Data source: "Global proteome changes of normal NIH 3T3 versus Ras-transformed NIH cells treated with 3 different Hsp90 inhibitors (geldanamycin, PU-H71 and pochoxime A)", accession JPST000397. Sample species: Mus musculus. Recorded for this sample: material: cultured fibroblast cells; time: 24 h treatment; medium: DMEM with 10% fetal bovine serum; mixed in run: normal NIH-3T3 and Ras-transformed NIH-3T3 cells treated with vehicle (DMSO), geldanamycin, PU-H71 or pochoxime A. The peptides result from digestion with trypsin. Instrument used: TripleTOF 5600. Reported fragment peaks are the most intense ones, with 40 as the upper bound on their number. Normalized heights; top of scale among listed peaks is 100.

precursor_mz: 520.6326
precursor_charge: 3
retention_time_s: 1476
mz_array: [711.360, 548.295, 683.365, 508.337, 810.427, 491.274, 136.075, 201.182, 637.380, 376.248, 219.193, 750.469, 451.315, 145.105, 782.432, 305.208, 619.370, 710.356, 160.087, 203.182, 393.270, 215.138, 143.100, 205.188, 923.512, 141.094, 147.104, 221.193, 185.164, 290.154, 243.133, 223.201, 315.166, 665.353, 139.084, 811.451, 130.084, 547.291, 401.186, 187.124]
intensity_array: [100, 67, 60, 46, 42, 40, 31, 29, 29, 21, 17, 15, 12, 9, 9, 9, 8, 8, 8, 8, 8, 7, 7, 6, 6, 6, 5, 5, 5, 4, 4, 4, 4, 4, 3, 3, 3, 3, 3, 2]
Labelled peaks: y1 +K(+304.21) 451.315 | y2 +G 508.337 | y3 +E 637.380 | y4 +L 750.469 | b1 +(+304.21)-A 376.248 | b2 +D 491.274 | b3 +G 548.295 | b4 +Y 711.360 | b5 +V 810.427 | b6 +L 923.512 | y3-H2O 619.370 | a4 683.365 | a5 782.432 | int. LE-CO 215.138 | int. LE 243.133 | imm. Y 136.075
Potential peptides: {"(+304.21)-ADGYVLEGK(+304.21)": "99%"}
Modifications: an iTRAQ 8-plex tag on the N-terminus and an iTRAQ 8-plex tag on K9
Mass error: -3.6 ppm
Matched intensity: 75%
Order not shown by the fragments: none